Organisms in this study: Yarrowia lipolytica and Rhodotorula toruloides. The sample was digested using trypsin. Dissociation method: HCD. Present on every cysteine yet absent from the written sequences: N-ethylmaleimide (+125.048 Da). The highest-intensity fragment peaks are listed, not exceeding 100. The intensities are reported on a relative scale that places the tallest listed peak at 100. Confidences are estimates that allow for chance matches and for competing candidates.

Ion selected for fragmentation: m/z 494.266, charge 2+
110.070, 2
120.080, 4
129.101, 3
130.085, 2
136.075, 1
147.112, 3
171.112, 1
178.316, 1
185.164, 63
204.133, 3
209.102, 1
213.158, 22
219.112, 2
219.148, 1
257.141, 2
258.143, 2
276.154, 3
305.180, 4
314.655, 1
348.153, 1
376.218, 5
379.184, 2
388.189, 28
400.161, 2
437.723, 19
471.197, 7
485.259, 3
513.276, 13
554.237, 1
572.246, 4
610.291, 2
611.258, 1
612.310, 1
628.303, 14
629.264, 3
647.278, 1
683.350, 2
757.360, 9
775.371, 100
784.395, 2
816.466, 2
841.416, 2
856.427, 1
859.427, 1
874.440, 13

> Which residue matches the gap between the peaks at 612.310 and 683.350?
The observed gap, 71.040, agrees with the residue mass of alanine (A), 71.037.

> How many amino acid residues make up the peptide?
Residue count: 9.

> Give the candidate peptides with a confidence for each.
LVFDHATGK, 0.99

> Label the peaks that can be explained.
{"147.112": "y1", "204.133": "y2", "305.180": "y3", "376.218": "y4", "513.276": "y5", "257.141": "y5++", "628.303": "y6", "314.655": "y6++", "775.371": "y7", "388.189": "y7++", "874.440": "y8", "437.723": "y8++", "213.158": "b2", "612.310": "b5", "683.350": "b6", "784.395": "b7", "841.416": "b8", "129.101": "y1-H2O", "130.085": "y1-NH3", "610.291": "y6-H2O", "757.360": "y7-H2O", "379.184": "y7-H2O++", "856.427": "y8-H2O", "185.164": "a2", "485.259": "p-H2O++", "209.102": "int. HA", "400.161": "int. FDH", "471.197": "int. FDHA", "110.070": "H immonium", "120.080": "F immonium"}

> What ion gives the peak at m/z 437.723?
m/z 437.723 represents y8++, namely the last 8 residues (VFDHATGK), charge 2+.

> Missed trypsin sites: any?
None were missed.